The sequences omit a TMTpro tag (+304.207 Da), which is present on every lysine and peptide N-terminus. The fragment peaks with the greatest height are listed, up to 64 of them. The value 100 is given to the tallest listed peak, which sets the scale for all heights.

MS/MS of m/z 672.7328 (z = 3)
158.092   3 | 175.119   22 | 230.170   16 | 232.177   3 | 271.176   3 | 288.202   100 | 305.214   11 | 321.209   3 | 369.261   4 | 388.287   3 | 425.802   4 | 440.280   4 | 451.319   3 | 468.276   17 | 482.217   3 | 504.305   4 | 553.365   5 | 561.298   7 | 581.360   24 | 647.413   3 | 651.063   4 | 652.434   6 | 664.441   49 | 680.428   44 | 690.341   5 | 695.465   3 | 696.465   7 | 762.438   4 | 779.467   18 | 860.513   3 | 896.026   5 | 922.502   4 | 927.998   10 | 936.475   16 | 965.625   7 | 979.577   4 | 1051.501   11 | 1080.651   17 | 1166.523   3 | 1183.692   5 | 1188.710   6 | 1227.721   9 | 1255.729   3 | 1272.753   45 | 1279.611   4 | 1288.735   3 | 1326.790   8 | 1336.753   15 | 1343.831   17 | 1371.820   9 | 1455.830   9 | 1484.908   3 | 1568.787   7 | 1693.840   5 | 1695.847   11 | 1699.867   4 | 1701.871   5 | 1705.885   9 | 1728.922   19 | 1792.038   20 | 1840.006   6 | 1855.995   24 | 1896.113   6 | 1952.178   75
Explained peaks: 158.092: y1-17; 175.119: y1; 305.214: cleaved tag; 440.280: a1; 468.276: b1; 553.365: a2; 581.360: b2; 647.413: y3-17; 652.434: a3; 664.441: y3; 680.428: b3; 762.438: y4-17; 779.467: y4; 860.513: b5-64; 979.577: y6; 1272.753: y9-64; 1288.735: b9-64; 1336.753: y9; 1371.820: y10-64; 1484.908: y11-64
Shortlist:
  YIVPM[+15.9949]ITVDGKR - 99%
Mods: oxidation on M5
Elemental formula: C79[13C]14H156N18[15N]4O24S
Monoisotopic mass: 2015.1735 Da
Matched intensity: 37%
Bonds covered: 7 of 11
Protein: Aldo-keto reductase family 1 member A1 (Akr1a1, Q9JII6)
Residues: 298-309
Precursor neutral mass: 2015.177 Da

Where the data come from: The sample is from Mus musculus. Sample details: strain: C57BL/6J; genotype: wild type; mixed in run: ages 6, 15, 24 and 30 months. Protease for the digest: trypsin. Acquired on Orbitrap Fusion Lumos.